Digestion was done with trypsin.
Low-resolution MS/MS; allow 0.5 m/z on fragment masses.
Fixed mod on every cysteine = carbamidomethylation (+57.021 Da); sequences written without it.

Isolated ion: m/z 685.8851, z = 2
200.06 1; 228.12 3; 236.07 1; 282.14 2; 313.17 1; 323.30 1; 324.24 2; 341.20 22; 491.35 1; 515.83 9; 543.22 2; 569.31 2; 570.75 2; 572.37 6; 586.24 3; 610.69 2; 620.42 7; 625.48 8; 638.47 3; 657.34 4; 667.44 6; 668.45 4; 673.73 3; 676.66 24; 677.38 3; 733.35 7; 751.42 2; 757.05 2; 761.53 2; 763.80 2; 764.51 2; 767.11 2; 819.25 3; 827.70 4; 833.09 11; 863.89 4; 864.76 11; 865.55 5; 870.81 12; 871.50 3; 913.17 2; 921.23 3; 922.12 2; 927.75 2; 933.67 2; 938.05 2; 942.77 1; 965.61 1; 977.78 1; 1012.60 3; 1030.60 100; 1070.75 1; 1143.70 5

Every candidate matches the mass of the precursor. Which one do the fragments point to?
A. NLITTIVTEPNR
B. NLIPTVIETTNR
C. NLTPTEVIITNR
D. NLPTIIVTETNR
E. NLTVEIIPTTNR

Selected: B, NLIPTVIETTNR.

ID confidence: 99%
Marked peaks:
- 491.35: y4
- 733.35: y6 +IE
- 1030.60: y9 +PTV
- 515.83: y9^2
- 1143.70: y10 +I
- 572.37: y10^2
- 228.12: b2 +NL
- 341.20: b3 +I
- 638.47: b6 +PTV
- 751.42: b7 +I
- 1012.60: y9-H2O
- 323.30: b3-H2O
- 324.24: b3-NH3
- 676.66: precursor-H2O^2